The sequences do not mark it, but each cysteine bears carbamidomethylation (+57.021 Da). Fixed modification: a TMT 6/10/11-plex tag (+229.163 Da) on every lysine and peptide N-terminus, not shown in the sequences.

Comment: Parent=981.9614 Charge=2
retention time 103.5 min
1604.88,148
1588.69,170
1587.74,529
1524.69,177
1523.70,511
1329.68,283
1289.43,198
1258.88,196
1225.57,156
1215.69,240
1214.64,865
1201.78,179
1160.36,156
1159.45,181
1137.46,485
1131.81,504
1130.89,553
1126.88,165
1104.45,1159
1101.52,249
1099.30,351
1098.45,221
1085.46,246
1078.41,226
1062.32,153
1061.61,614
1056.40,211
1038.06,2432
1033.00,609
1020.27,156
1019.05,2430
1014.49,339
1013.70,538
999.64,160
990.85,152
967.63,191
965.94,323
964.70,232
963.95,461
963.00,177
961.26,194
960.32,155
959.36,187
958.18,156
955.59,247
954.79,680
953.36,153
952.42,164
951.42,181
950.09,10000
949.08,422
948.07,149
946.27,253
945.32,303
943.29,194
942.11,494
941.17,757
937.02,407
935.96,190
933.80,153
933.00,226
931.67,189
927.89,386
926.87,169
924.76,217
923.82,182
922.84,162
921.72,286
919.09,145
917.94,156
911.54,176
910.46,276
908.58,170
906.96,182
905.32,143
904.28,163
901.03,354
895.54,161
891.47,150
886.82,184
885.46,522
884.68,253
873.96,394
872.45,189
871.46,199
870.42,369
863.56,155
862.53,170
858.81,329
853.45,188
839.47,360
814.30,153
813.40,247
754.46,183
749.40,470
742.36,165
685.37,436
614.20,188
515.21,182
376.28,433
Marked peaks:
- 376.28: y1
- 885.46: y5
- 1101.52: y7
- 1214.64: y8
- 1329.68: y9
- 749.40: b4
- 1078.41: b7
- 1061.61: b7-17
- 1215.69: y8+i
Shortlist:
#1 EM[Oxidation]QDLSEFCSDK	very likely, 85%
Mods: oxidation on M2; Formula: C76[13C]8H133N17[15N]2O30S2; Calculated monoisotopic mass: 1961.9116 Da; Precursor error: -1.7 ppm; Matched intensity: 9%; Source protein: PAT complex subunit CCDC47 (Ccdc47, Q9D024); Residues: 275-286; Residues whose order the peaks leave open: E1-Q3, S6-E7, F8-D11

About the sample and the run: The sample originates from Mus musculus. The digest was prepared with trypsin. Instrument: Orbitrap Fusion Lumos (fragmentation by CID). Fragment tolerance: 0.5 m/z.